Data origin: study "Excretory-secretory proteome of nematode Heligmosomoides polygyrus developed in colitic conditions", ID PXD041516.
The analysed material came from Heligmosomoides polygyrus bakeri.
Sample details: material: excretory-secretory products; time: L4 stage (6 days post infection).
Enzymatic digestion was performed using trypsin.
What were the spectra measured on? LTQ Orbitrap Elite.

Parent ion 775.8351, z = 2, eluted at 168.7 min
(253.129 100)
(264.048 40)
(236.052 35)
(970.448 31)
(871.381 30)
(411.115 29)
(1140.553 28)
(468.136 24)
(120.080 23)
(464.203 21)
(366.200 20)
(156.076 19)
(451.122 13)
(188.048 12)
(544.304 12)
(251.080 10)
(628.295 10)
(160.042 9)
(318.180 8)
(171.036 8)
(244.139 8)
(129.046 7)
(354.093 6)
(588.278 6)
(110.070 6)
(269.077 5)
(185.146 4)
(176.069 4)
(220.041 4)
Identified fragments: H immonium 110.07, F immonium 120.08, y1+ 156.08, a2+ 236.05, y2+ 253.13, b2+ 264.05, int FGL 318.18, int C[Methylthio]FG 354.09, b3+ 411.12, b4+ 468.14, y5+ 628.30, y7+ 871.38, y8+ 970.45, y10+ 1140.55
Top hit: NC[Methylthio]FGLVNEC[Methylthio]LLPH - 99%
Modifications: methylthio (MMTS) blocking on C2 and methylthio (MMTS) blocking on C9
Molecular formula: C66H103N17O18S4
Calculated mass: 1549.6550 Da
Error: +0.4 ppm
Matched intensity: 73%
Bonds covered: 8 of 12
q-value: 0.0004
Observed mass: 1549.656 Da
Stretches of unproven order: N1-C2, N7-E8, C9-L11